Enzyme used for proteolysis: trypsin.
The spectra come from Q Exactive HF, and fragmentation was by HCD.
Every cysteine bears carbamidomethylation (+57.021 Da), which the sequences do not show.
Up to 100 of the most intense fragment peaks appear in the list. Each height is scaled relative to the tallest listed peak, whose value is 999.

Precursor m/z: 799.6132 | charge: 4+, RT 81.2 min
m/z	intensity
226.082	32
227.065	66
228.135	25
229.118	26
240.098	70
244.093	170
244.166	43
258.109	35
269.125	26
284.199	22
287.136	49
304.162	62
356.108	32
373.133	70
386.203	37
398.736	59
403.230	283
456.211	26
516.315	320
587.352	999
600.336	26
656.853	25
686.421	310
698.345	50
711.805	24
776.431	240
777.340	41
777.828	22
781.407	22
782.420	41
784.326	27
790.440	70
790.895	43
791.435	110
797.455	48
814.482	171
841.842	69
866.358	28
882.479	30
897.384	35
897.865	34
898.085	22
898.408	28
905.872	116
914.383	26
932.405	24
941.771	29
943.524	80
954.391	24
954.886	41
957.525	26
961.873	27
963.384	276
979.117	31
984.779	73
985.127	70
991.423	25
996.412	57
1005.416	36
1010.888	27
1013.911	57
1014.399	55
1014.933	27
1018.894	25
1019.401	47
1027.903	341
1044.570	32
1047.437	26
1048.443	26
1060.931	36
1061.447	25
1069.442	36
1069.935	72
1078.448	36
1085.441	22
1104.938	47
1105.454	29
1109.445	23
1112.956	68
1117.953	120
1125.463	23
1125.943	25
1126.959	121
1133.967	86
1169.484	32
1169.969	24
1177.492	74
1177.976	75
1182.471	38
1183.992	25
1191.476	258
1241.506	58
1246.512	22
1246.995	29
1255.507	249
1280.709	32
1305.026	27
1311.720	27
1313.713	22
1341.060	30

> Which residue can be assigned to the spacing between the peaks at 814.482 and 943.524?
The step is 129.042; glutamate (E) has residue mass 129.043 and matches it.

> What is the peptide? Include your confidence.
DQEMNYEESRREQDDEPTEQVAIVER (secure)

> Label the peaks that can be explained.
| m/z | ion |
|---|---|
| 304.162 | y2 |
| 403.230 | y3 |
| 516.315 | y4 |
| 587.352 | y5 |
| 686.421 | y6 |
| 814.482 | y7 |
| 943.524 | y8 |
| 1044.570 | y9 |
| 898.085 | y22^3 |
| 941.771 | y23^3 |
| 984.779 | y24^3 |
| 244.093 | b2 |
| 373.133 | b3 |
| 784.326 | b12^2 |
| 905.872 | b14^2 |
| 963.384 | b15^2 |
| 1027.903 | b16^2 |
| 1126.959 | b18^2 |
| 1191.476 | b19^2 |
| 1255.507 | b20^2 |
| 1305.026 | b21^2 |
| 287.136 | y2-NH3 |
| 386.203 | y3-NH3 |
| 797.455 | y7-NH3 |
| 398.736 | y7-H2O^2 |
| 226.082 | b2-H2O |
| 227.065 | b2-NH3 |
| 356.108 | b3-NH3 |
| 1018.894 | b16-H2O^2 |
| 1019.401 | b16-NH3^2 |
| 1117.953 | b18-H2O^2 |
| 1182.471 | b19-H2O^2 |
| 1246.512 | b20-H2O^2 |
| 1246.995 | b20-NH3^2 |
| 228.135 | internal QV |
| 229.118 | internal VE |
| 240.098 | internal QE-H2O |
| 258.109 | internal QE |
| 284.199 | internal VAI |
| 456.211 | internal PTEQ |

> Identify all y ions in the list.
y2, y3, y4, y5, y6, y7, y8, y9, y22, y23 and y24.

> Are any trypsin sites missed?
The peptide has 2, after R10 and R11.

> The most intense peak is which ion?
Peak at m/z 587.352, assigned y5: the last 5 residues (AIVER), charge 1+.